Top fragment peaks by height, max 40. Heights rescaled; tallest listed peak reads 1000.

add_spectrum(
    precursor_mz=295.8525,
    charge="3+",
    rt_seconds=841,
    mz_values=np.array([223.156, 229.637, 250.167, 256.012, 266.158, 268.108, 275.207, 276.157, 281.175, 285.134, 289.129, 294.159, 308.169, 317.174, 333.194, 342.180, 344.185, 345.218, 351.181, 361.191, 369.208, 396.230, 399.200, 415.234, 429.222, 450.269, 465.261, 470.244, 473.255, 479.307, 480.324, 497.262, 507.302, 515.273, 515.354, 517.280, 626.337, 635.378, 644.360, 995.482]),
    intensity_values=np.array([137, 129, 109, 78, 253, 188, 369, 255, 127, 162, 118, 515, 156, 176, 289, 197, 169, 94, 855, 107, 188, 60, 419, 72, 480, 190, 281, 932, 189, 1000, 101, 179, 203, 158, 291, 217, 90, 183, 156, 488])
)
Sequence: IHGVGFKK
Posterior probability: 0.65
Not ruled out: other [0.35]
What each peak is:
y2: 275.207
y4: 479.307
y6: 635.378
b3: 308.169
y5-NH3^2: 281.175
a2: 223.156

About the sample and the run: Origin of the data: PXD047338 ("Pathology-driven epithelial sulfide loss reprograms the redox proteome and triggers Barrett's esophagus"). Organism(s): Homo sapiens. Sample details: material: esophageal biopsy. Digestion was done with trypsin. The mass spectrometer used for acquisition was timsTOF Pro 2.